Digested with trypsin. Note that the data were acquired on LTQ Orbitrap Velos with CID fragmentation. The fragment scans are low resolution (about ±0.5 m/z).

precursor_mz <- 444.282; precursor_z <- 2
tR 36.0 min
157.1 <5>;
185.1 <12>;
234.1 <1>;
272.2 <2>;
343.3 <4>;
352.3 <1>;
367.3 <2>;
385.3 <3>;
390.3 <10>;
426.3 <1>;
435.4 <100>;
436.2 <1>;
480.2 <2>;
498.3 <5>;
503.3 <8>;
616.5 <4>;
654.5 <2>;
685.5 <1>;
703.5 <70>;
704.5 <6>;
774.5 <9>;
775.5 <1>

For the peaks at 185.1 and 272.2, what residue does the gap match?
Gap 87.1: serine (S), residue mass 87.0.

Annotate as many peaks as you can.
{"a2": 157.1, "b2": 185.1, "y2": 234.1, "b3": 272.2, "y7-H2O 2+": 343.3, "b4-H2O": 367.3, "b4": 385.3, "y4": 390.3, "prec-H2O 2+": 435.4, "b5": 498.3, "y5": 503.3, "y6": 616.5, "b7": 654.5, "y7": 703.5, "y7 iso1": 704.5, "y8": 774.5, "y8 iso1": 775.5}

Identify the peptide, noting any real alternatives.
#1 IASLLGVSK, probability 99%

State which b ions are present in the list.
b2, b3, b4, b5 and b7.

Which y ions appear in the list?
y2, y4, y5, y6, y7 and y8.

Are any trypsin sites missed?
Zero missed sites.

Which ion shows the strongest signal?
m/z 435.4 is labelled prec-H2O 2+, which refers to the whole peptide after loss of water.